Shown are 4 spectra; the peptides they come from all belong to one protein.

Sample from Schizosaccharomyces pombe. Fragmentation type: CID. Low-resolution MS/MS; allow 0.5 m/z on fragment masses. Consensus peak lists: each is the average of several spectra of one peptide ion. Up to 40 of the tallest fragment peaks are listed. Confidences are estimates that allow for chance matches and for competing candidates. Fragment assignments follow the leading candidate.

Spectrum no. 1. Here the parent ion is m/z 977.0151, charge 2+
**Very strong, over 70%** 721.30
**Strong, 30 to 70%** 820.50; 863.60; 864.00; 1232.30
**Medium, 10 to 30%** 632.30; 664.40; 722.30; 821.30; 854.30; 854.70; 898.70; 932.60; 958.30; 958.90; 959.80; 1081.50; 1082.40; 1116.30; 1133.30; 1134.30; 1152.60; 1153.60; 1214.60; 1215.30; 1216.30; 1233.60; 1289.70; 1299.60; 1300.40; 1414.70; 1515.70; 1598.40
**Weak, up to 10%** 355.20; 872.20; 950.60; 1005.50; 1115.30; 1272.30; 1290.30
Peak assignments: y3 355.20, y6 664.40, y7 721.30, y8 820.50, y10 1081.50, y11 1152.60, y12 1299.60, y13 1414.70, y14 1515.70, y16^2 863.60, b9 872.20, b11 1133.30, b12 1232.30, b13 1289.70, b18^2 932.60, b9-H2O 854.30, b12-H2O 1214.60, y7+i 722.30, y10+i 1082.40, b11+i 1134.30, y11+i 1153.60, y12+i 1300.40
Top candidate: VGAPLTDFANFVGPVIHQA
Est. probability: 99%

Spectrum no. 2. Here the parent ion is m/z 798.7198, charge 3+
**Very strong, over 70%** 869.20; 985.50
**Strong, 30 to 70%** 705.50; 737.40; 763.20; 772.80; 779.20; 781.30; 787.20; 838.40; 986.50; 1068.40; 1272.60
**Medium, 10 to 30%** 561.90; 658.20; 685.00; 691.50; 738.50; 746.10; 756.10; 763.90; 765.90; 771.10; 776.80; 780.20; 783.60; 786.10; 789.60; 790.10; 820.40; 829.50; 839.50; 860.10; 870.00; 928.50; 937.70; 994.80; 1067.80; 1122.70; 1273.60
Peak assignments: y7 737.40, y8 838.40, y9 985.50, y10 1122.70, y10^2 561.90, y14^2 756.10, y16^2 869.20, y17^2 937.70, y18^2 994.80, y19^2 1068.40, y20^3 765.90, b5 658.20, b11 1272.60, b12^2 705.50, b13^2 779.20, b14^2 829.50, y16-H2O^2 860.10, y17-H2O^2 928.50, y7+i 738.50, y8+i 839.50, y9+i 986.50, b11+i 1273.60
Top candidate: VC(cam)FNHPEFAGLHFTGSTAVFR
Est. probability: 99%

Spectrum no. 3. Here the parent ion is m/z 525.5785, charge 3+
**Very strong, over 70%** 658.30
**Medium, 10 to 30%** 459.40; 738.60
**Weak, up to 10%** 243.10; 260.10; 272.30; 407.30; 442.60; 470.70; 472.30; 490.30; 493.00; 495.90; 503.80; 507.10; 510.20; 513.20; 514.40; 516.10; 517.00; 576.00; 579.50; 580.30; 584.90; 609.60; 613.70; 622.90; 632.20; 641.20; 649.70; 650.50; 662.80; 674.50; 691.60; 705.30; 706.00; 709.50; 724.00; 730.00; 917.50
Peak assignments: y8 917.50, y8^2 459.40, y10^2 584.90, y12^2 738.60, b2 260.10, b3 407.30, b8^2 516.10, b10^2 580.30, b12^2 705.30, b12^3 470.70, b8-H2O^2 507.10, y11-H2O^2 or y11-NH3^2 649.70, b5 or y11^2 658.30
Top candidate: VC(cam)FNHPEFAGLHF
Est. probability: 99%

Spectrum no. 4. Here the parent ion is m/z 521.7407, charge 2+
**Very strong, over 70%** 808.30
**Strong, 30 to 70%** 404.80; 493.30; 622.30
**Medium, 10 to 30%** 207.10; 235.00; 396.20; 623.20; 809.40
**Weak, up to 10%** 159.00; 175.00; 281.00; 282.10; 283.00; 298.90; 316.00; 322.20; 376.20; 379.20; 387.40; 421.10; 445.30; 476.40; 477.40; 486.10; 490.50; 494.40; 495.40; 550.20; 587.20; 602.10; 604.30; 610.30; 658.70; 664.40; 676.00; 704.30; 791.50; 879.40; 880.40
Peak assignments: y1 175.00, y2 322.20, y3 379.20, y4 493.30, y5 622.30, y6 808.30, y6^2 404.80, y7 879.40, b2 235.00, b3 421.10, b4 550.20, b5 664.40, y5-H2O 604.30, b6-NH3 704.30, a2 207.10, W immonium 159.00, y4+i 494.40, y5+i 623.20, y6+i 809.40, y7+i 880.40
Top candidate: YAWENGFR
Est. probability: 99%

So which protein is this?
Probable delta-1-pyrroline-5-carboxylate dehydrogenase (SPBC24C6.04, O74766).

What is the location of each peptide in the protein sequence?
VCFNHPEFAGLHF (254-266), VCFNHPEFAGLHFTGSTAVFR (254-274), YAWENGFR (343-350), VGAPLTDFANFVGPVIHQA (362-380).

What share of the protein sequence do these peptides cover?
They cover 9% of the protein, 48 of its 548 residues.